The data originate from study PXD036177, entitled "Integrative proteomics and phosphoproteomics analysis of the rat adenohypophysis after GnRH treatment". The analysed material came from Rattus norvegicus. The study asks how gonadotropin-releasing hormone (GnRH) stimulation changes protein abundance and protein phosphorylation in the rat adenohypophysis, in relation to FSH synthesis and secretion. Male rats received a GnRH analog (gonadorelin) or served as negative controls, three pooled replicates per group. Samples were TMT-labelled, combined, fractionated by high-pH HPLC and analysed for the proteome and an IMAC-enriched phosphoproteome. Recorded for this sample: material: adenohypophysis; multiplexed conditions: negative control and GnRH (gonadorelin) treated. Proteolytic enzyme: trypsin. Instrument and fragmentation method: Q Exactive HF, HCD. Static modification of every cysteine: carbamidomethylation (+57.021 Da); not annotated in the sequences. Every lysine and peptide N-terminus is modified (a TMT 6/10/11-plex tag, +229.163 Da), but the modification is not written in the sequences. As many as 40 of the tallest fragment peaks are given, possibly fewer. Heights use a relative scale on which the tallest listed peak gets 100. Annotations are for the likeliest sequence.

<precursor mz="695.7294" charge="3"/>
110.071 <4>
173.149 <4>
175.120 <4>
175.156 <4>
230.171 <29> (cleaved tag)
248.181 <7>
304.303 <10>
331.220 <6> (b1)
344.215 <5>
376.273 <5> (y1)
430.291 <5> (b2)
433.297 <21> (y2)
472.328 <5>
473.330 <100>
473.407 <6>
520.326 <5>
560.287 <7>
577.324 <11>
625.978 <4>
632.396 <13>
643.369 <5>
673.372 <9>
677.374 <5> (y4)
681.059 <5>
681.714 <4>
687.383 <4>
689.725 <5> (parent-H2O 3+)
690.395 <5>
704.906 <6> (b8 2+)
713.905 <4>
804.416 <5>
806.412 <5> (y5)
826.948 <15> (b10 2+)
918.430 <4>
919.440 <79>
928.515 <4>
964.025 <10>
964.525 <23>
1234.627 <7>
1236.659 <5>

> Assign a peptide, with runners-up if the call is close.
1. TVTEYKVEEDGK [99%]
Probable co-eluting peptide: NSELMDPK, charge 2, m/z 696.39; its peaks: 473.330 y2; 560.287 b3; 673.372 b4; 804.416 b5; 919.440 b6